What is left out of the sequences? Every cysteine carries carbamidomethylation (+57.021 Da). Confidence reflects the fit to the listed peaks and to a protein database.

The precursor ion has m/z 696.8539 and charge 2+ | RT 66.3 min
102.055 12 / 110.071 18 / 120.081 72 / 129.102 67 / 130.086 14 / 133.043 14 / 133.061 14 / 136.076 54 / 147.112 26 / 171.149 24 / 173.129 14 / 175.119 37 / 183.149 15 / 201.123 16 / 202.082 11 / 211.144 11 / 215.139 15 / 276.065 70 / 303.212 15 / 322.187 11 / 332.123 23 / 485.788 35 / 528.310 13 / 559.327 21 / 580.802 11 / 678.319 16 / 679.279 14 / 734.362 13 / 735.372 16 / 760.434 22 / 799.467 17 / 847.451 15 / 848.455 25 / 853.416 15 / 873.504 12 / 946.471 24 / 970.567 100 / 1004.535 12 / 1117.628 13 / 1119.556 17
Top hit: DCFPIQLSEKR
Chance of being right: 99%
Molecular formula: C60H97N17O19S
Precursor mass error: +4.7 ppm
Explained intensity: 50%
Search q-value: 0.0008
Peak identities:
970.57	y8+
120.08	imm F
276.07	b2+
175.12	y1+
485.79	y8++
760.43	y6+
559.33	y9++
201.12	LS internal
183.15	PI-CO internal
303.21	y2+
173.13	LS-CO internal
133.04	imm C(cam)
1117.63	y9+
873.50	y7+
102.06	imm E
211.14	PI internal

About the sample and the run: The enzyme used for digestion was trypsin.